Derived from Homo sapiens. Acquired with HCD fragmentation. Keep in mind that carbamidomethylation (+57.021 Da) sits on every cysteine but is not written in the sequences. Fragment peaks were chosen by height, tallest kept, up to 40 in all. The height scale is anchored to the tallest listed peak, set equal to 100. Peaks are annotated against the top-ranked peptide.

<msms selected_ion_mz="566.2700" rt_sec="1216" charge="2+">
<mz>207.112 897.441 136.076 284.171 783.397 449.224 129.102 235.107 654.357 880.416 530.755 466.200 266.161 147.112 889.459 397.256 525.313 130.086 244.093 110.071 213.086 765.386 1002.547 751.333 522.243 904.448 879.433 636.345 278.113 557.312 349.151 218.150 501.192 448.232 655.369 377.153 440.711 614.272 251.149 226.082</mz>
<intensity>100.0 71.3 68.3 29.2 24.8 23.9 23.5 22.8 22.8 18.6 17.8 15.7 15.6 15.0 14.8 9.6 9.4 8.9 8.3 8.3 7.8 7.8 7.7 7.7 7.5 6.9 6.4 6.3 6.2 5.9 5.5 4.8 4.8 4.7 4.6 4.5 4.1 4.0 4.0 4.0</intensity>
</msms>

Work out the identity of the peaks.
147.11 y1+, 284.17 y2+, 397.26 y3+, 525.31 y4+, 654.36 y5+, 783.40 y6+, 897.44 y7+, 449.22 y7++, 530.76 y8++, 235.11 b2+, 349.15 b3+, 129.10 y1-H2O+, 130.09 y1-NH3+, 266.16 y2-H2O+, 636.35 y5-H2O+, 765.39 y6-H2O+, 879.43 y7-H2O+, 880.42 y7-NH3+, 440.71 y7-NH3++, 522.24 y8-NH3++, 207.11 a2+, 226.08 internal-NE-H2O, 244.09 internal-NE, 251.15 internal-IH, 278.11 internal-YN, 501.19 internal-NEEQ, 110.07 Imm-H, 136.08 Imm-Y

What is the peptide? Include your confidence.
AYNEEQIHK - 0.90

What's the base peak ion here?
m/z: 207.112 | Ion: a2+ | Description: the first 2 residues (AY), charge 1+, minus CO

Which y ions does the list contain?
y1, y2, y3, y4, y5, y6, y7 and y8.